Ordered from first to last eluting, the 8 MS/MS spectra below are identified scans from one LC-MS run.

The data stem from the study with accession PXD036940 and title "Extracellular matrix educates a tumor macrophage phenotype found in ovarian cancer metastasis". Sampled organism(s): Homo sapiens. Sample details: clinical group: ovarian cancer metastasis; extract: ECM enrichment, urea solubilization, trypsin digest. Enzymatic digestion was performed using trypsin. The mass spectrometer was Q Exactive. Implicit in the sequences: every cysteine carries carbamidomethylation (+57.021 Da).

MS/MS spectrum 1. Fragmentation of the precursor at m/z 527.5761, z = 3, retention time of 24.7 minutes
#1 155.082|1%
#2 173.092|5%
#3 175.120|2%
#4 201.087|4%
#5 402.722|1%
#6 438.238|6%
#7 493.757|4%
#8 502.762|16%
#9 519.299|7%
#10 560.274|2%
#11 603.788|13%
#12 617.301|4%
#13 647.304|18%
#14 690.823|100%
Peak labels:
m/z 175.120: y1
m/z 519.299: y4
m/z 402.722: y7++
m/z 438.238: y8++
m/z 502.762: y9++
m/z 560.274: y10++
m/z 603.788: y11++
m/z 647.304: y12++
m/z 690.823: y13++
m/z 201.087: b2
m/z 617.301: y5-NH3
m/z 493.757: y9-H2O++
m/z 173.092: a2
Candidate: AESSSDEAVADTSRR
ID confidence: near certain
Next best: none

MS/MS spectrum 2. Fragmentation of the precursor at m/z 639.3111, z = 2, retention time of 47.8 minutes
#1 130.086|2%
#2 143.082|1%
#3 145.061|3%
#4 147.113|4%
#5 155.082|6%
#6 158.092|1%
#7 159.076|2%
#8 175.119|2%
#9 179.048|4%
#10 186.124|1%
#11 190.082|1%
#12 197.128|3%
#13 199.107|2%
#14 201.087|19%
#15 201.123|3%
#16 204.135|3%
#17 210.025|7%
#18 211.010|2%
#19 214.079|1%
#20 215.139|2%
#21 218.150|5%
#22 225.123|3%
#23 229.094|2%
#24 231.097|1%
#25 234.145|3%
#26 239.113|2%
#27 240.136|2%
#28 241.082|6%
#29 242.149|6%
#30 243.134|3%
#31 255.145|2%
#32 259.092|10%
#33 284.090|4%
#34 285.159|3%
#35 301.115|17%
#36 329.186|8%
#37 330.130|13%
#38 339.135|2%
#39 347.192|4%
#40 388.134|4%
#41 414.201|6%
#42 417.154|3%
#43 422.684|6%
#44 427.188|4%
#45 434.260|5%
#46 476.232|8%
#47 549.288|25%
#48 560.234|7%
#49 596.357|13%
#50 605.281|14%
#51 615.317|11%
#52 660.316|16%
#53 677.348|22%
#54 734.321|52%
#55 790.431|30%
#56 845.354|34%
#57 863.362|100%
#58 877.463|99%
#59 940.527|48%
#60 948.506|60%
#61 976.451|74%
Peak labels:
m/z 147.113: y1
m/z 234.145: y2
m/z 434.260: y4
m/z 549.288: y5
m/z 677.348: y6
m/z 790.431: y7
m/z 877.463: y8
m/z 948.506: y9
m/z 201.087: b2
m/z 330.130: b3
m/z 130.086: y1-NH3
m/z 660.316: y6-NH3
Candidate: AEEASLQDSLSK
ID confidence: very likely
Next best: none

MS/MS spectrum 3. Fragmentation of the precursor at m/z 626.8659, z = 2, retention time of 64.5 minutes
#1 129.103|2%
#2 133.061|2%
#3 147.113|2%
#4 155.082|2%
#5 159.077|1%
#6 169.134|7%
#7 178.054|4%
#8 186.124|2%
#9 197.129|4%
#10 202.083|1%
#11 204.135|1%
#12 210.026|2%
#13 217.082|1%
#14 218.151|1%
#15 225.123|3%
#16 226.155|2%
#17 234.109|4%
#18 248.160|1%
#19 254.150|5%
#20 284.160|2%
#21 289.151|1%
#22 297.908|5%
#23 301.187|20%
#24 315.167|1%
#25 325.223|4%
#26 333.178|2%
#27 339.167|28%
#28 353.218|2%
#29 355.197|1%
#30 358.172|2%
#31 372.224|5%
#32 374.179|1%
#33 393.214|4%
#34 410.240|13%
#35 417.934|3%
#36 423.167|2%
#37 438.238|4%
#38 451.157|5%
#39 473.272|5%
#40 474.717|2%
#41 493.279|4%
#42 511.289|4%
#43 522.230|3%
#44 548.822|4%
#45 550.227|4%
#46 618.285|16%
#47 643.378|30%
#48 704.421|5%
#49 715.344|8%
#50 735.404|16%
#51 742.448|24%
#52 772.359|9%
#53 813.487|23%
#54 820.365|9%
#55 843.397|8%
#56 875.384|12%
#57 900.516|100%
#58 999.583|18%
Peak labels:
m/z 147.113: y1
m/z 204.135: y2
m/z 301.187: y3
m/z 372.224: y4
m/z 473.272: y5
m/z 643.378: y7
m/z 742.448: y8
m/z 813.487: y9
m/z 900.516: y10
m/z 999.583: y11
m/z 548.822: y12++
m/z 254.150: b3
m/z 353.218: b4
m/z 511.289: b6
m/z 186.124: y2-H2O
m/z 284.160: y3-NH3
m/z 355.197: y4-NH3
m/z 493.279: b6-H2O
m/z 129.103: a2
m/z 226.155: a3
m/z 325.223: a4
m/z 155.082: GP internal
m/z 159.077: SA internal
m/z 169.134: PV-CO internal
m/z 197.129: PV internal
m/z 315.167: SAVG internal
Candidate: VGPVSAVGLTAPGK
ID confidence: near certain
Next best: none

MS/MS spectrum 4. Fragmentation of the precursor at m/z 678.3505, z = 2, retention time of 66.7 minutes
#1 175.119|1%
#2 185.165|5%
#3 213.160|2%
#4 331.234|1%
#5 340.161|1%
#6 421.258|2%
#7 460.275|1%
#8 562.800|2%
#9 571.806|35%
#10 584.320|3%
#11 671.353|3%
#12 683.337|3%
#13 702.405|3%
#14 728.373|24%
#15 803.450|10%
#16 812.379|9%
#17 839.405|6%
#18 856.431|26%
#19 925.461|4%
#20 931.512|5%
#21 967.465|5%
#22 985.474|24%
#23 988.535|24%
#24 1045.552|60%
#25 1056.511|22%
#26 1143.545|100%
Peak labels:
m/z 175.119: y1
m/z 421.258: y3
m/z 584.320: y4
m/z 671.353: y5
m/z 728.373: y6
m/z 856.431: y7
m/z 985.474: y8
m/z 1056.511: y9
m/z 1143.545: y10
m/z 213.160: b2
m/z 839.405: y7-NH3
m/z 967.465: y8-H2O
m/z 185.165: a2
Candidate: VLSAEQGSYFVR
ID confidence: near certain
Next best: none

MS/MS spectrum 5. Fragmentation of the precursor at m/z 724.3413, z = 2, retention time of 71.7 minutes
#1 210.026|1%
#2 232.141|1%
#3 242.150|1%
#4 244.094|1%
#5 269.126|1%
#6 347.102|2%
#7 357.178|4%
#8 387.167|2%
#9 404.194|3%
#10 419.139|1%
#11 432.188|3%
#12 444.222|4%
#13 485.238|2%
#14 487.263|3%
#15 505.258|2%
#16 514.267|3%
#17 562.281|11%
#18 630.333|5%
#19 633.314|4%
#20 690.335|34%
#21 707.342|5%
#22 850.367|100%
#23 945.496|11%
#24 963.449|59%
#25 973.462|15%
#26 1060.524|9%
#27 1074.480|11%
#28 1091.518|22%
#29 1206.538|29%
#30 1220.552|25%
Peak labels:
m/z 505.258: y4
m/z 562.281: y5
m/z 633.314: y6
m/z 690.335: y7
m/z 850.367: y8
m/z 963.449: y9
m/z 1091.518: y10
m/z 1206.538: y11
m/z 242.150: b3
m/z 357.178: b4
m/z 485.238: b5
m/z 1074.480: y10-NH3
m/z 244.094: DQ internal
Candidate: GALDQLCGAGGLCR
ID confidence: near certain
Next best: none

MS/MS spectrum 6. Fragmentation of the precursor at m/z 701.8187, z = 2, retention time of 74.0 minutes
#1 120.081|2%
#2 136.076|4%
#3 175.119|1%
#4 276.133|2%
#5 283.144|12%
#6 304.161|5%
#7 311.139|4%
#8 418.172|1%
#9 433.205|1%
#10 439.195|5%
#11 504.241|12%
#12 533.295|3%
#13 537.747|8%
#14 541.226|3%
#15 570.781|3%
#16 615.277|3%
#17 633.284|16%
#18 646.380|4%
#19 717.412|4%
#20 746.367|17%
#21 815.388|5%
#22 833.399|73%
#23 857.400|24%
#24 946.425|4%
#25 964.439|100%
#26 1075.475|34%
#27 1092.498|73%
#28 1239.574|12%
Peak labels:
m/z 175.119: y1
m/z 304.161: y2
m/z 433.205: y3
m/z 504.241: y4
m/z 633.284: y5
m/z 746.367: y6
m/z 833.399: y7
m/z 964.439: y8
m/z 1092.498: y9
m/z 1239.574: y10
m/z 311.139: b2
m/z 439.195: b3
m/z 615.277: y5-H2O
m/z 815.388: y7-H2O
m/z 946.425: y8-H2O
m/z 1075.475: y9-NH3
m/z 537.747: y9-H2O++
m/z 283.144: a2
m/z 276.133: FQ internal
m/z 120.081: F immonium
m/z 136.076: Y immonium
Candidate: YFQMSLEAEER
ID confidence: near certain
Next best: none

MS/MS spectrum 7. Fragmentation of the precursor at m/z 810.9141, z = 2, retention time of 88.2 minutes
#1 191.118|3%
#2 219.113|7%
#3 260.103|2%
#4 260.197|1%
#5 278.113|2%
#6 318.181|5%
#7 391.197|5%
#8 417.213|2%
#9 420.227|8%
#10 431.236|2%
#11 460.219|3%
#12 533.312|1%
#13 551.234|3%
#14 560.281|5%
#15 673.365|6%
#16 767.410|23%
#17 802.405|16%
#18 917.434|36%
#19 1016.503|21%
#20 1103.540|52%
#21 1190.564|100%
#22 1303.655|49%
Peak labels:
m/z 431.236: y3
m/z 560.281: y4
m/z 673.365: y5
m/z 802.405: y6
m/z 917.434: y7
m/z 1016.503: y8
m/z 1103.540: y9
m/z 1190.564: y10
m/z 1303.655: y11
m/z 219.113: b2
m/z 318.181: b3
m/z 191.118: a2
Candidate: AFVLSSVDELEQQR
ID confidence: near certain
Next best: none

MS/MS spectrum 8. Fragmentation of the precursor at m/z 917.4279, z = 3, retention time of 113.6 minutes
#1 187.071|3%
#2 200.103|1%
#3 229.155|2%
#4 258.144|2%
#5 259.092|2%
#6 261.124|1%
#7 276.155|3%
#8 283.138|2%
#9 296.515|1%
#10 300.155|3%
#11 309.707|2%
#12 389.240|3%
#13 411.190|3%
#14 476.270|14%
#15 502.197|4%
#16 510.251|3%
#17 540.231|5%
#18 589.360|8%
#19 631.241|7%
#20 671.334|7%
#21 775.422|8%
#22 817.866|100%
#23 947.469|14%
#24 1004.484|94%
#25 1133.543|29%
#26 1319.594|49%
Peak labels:
m/z 276.155: y2
m/z 389.240: y3
m/z 476.270: y4
m/z 589.360: y5
m/z 775.422: y7
m/z 947.469: y9
m/z 1004.484: y10
m/z 1133.543: y11
m/z 1319.594: y13
m/z 817.866: y16++
m/z 259.092: b2
m/z 671.334: b6
m/z 258.144: y2-H2O
m/z 411.190: b4-H2O
m/z 540.231: b5-H2O
m/z 187.071: GE internal
m/z 200.103: AQ internal
m/z 300.155: ELG internal
m/z 502.197: PSMGE internal
m/z 631.241: PSMGEE internal
Candidate: EELGELFAQVPSMGEEGGDADLSIEK
ID confidence: very likely
Next best: none